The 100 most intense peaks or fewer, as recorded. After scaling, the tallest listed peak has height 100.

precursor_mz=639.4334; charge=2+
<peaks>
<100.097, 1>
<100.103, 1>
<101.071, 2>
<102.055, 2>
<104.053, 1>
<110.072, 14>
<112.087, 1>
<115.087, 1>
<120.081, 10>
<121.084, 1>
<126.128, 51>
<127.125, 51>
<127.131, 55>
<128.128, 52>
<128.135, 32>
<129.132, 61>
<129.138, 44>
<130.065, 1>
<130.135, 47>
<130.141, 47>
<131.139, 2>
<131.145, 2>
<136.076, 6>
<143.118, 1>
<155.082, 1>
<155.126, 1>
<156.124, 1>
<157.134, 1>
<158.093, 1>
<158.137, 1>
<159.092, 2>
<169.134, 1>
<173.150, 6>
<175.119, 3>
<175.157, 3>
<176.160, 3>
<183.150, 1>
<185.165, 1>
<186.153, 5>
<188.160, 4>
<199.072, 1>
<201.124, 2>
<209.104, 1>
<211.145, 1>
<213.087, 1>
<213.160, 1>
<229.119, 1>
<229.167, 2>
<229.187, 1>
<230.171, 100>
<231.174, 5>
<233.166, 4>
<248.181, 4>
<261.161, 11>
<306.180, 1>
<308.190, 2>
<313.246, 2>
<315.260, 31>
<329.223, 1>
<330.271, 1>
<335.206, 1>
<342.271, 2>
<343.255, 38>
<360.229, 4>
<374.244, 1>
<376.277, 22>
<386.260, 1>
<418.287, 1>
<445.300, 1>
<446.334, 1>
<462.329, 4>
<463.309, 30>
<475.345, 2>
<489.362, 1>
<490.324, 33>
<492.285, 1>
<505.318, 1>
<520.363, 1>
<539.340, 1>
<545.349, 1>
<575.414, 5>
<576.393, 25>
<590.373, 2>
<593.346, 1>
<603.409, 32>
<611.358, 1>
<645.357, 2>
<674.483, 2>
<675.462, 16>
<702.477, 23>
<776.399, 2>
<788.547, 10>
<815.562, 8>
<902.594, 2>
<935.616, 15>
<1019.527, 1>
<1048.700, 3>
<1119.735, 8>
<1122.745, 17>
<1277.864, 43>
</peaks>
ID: (tmt)-IFLVISK(tmt) [99%]
Error: -0.2 ppm | Cleavages seen: 6 of 6 | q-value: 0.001 | Taxon: Homo sapiens | Order not shown by the fragments: none
Assigned peaks:
whole tag 230.171
reporter 129.132
reporter 127.131
reporter 128.128
reporter 127.125
reporter 126.128
reporter 130.141
reporter 130.135
reporter 129.138
precursor 1277.864
b1 343.255
b2 490.324
reporter 128.135
b3 603.409
a1 315.260
y2 463.309
y3 576.393
b4 702.477
y1 376.277
y4 675.462
y6 935.616
internal FL 261.161
imm F 120.081
y5 788.547
b5 815.562
whole tag iso1 231.174
a3 575.414
internal FLV 360.229
internal FL-CO 233.166
a2 462.329
a4 674.483
b6 902.594
reporter 131.139
reporter 131.145
internal IS 201.124
internal LV-CO 185.165
internal LV 213.160
y5-NH3(2+) 386.260
y2-H2O 445.300
imm F iso1 121.084

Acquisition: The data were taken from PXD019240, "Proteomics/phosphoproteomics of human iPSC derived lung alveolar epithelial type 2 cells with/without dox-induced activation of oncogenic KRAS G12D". The sample is from Homo sapiens. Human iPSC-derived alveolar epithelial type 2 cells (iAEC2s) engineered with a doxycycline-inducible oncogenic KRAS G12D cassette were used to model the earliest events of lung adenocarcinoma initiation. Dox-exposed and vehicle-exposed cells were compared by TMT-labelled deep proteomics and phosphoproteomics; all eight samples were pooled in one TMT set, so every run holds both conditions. Sample conditions: strain: iPSC line with NKX2-1 GFP and SFTPC tdTomato reporters; material: iPSC-derived alveolar epithelial type 2 cells; genotype: doxycycline-inducible KRAS G12D in AAVS1; extract: whole proteome; tmt mix: doxycycline vs vehicle. Protease used: trypsin. MS/MS acquired on Q Exactive HF-X. Peaks come from MaxQuant's processed lists, in which most multiply charged fragments are given as 1+.